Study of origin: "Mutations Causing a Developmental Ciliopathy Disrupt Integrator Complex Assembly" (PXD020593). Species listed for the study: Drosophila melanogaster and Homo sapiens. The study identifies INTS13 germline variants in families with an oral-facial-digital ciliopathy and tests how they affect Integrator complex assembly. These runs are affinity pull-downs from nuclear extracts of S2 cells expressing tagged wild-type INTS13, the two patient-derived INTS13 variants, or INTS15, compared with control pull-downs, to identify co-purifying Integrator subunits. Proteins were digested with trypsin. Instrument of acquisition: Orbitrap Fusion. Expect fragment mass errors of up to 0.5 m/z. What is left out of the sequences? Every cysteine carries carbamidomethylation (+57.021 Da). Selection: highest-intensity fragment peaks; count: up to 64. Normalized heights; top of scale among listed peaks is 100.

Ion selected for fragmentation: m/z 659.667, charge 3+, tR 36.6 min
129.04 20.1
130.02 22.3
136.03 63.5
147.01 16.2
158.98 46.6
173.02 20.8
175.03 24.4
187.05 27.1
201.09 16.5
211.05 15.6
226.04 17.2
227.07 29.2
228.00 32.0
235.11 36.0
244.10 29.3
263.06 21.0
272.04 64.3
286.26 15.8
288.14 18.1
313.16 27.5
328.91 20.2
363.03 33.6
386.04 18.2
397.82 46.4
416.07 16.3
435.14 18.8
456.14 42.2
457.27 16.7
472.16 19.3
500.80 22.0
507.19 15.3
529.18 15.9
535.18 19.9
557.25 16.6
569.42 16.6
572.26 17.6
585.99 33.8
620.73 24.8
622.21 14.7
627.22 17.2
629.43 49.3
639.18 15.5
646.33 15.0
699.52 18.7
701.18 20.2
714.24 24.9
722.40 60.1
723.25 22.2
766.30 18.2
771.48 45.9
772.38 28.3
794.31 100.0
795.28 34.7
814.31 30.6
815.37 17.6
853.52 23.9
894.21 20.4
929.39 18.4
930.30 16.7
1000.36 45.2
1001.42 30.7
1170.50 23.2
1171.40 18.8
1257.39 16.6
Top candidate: DGVYVWSGIADLEHFIR (confidence 0.99)
Modified residues: none | Theoretical neutral mass: 1975.9792 Da | Intensity explained: 47% | Bonds covered: 13 of 16 | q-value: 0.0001 | Protein: Beta-galactosidase (Ect3, Q9VGE7) | Species: Drosophila melanogaster
Fragment matches:
129.04 20.1 unknown
130.02 22.3 unknown
136.03 63.5 imm Y
147.01 16.2 unknown
158.98 46.6 imm W
173.02 20.8 b2
175.03 24.4 y1
187.05 27.1 unknown
201.09 16.5 unknown
211.05 15.6 unknown
226.04 17.2 unknown
227.07 29.2 unknown
228.00 32.0 unknown
235.11 36.0 unknown
244.10 29.3 a3
263.06 21.0 unknown
272.04 64.3 b3
286.26 15.8 unknown
288.14 18.1 y2
313.16 27.5 unknown
328.91 20.2 unknown
363.03 33.6 unknown
386.04 18.2 unknown
397.82 46.4 unknown
416.07 16.3 unknown
435.14 18.8 y3 or b4
456.14 42.2 unknown
457.27 16.7 unknown
472.16 19.3 unknown
500.80 22.0 y8++
507.19 15.3 unknown
529.18 15.9 unknown
535.18 19.9 unknown
557.25 16.6 y9++
569.42 16.6 y14+++
572.26 17.6 y4
585.99 33.8 y10++
620.73 24.8 unknown
622.21 14.7 unknown
627.22 17.2 unknown
629.43 49.3 y11++
639.18 15.5 b12++
646.33 15.0 unknown
699.52 18.7 unknown
701.18 20.2 y5
714.24 24.9 unknown
722.40 60.1 y12++
723.25 22.2 unknown
766.30 18.2 unknown
771.48 45.9 b14++ or y13++
772.38 28.3 unknown
794.31 100.0 unknown
795.28 34.7 unknown
814.31 30.6 y6
815.37 17.6 y6 M+1
853.52 23.9 y14++
894.21 20.4 unknown
929.39 18.4 y7
930.30 16.7 unknown
1000.36 45.2 y8
1001.42 30.7 y8 M+1
1170.50 23.2 y10
1171.40 18.8 y10 M+1
1257.39 16.6 y11